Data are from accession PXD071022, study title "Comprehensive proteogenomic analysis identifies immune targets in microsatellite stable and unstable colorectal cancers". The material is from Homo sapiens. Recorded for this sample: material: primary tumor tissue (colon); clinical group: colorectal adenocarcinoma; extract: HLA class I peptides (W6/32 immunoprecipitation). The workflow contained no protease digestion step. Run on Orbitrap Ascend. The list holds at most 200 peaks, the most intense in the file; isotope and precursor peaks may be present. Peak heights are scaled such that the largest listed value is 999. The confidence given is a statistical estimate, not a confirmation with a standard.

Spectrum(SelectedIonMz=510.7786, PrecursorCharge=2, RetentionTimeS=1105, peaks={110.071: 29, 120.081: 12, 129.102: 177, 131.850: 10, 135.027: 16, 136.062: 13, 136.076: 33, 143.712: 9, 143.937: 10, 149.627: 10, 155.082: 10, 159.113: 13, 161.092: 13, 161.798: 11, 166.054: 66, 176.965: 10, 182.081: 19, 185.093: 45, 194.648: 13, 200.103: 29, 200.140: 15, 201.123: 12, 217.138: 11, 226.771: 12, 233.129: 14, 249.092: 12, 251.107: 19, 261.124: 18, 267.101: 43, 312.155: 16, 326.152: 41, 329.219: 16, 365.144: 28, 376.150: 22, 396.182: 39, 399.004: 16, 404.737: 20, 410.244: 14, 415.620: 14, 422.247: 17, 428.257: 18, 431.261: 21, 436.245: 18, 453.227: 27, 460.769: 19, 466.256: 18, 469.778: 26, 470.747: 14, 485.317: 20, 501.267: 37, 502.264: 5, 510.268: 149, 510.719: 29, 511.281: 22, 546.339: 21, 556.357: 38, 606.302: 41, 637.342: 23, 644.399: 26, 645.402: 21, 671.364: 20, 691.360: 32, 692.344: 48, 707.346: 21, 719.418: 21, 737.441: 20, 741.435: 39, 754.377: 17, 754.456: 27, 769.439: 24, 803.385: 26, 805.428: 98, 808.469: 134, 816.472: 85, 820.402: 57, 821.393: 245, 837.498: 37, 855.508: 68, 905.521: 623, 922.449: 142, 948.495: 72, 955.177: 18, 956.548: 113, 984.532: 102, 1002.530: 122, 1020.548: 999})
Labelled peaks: 166.054 y1, 267.101 y2, 692.344 y6, 805.428 y7, 329.219 b3, 485.317 b4, 556.357 b5, 754.456 b7, 855.508 b8, 428.257 b8^2+, 249.092 y2-H2O, 837.498 b8-H2O, 502.264 prec-NH3^2+, 1020.548 prec
Top candidate: SKIRAPTTM(+15.99)
Probability: 0.90
Could also be: -
Precursor mass error: -0.7 ppm; Bond coverage: 6 of 8; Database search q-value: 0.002; Protein: Signal recognition particle receptor subunit alpha (SRPRA, P08240); Protein positions: 128-136; Precursor neutral mass: 1019.543 Da